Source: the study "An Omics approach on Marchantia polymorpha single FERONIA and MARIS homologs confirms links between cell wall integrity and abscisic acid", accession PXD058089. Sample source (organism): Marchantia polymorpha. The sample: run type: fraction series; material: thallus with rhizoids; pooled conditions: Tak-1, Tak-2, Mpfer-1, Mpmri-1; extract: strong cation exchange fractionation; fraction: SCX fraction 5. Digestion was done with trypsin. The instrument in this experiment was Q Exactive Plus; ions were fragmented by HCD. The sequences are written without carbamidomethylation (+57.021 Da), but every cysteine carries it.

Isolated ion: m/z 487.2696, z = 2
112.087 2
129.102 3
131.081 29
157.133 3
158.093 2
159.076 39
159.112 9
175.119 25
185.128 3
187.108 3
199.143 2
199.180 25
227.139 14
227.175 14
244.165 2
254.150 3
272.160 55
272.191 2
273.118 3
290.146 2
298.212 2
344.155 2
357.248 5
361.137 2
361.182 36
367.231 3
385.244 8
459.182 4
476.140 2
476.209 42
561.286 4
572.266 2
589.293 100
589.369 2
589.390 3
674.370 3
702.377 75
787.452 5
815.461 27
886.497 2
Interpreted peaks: 175.119 -> y(1)+ +R | 290.146 -> y(2)+ +D | 361.182 -> y(3)+ +A | 476.209 -> y(4)+ +D | 589.293 -> y(5)+ +L | 702.377 -> y(6)+ +L | 815.461 -> y(7)+ +L | 886.497 -> y(8)+ +A | 159.076 -> b(2)+ +SA | 272.160 -> b(3)+ +L | 385.244 -> b(4)+ +L | 158.093 -> y(1)-NH3+ | 273.118 -> y(2)-NH3+ | 344.155 -> y(3)-NH3+ | 459.182 -> y(4)-NH3+ | 572.266 -> y(5)-NH3+ | 254.150 -> b(3)-H2O+ | 367.231 -> b(4)-H2O+ | 131.081 -> a(2)+ | 244.165 -> a(3)+ | 357.248 -> a(4)+ | 157.133 -> internal-AL-CO | 185.128 -> internal-AL | 199.180 -> internal-LL-CO | 227.175 -> internal-LL | 298.212 -> internal-ALL | 112.087 -> immonium R-NH3
Leading candidate: SALLLDADR
Posterior probability: 99%
Also possible: -
Mass error: +0.7 ppm
Bonds covered: 8 of 8
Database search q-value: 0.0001
Protein match: 50S ribosomal protein L31 (AXG93_167s1390, A0A176WNA1)
Species: Marchantia polymorpha
Observed mass: 972.525 Da
Residues whose order the peaks leave open: none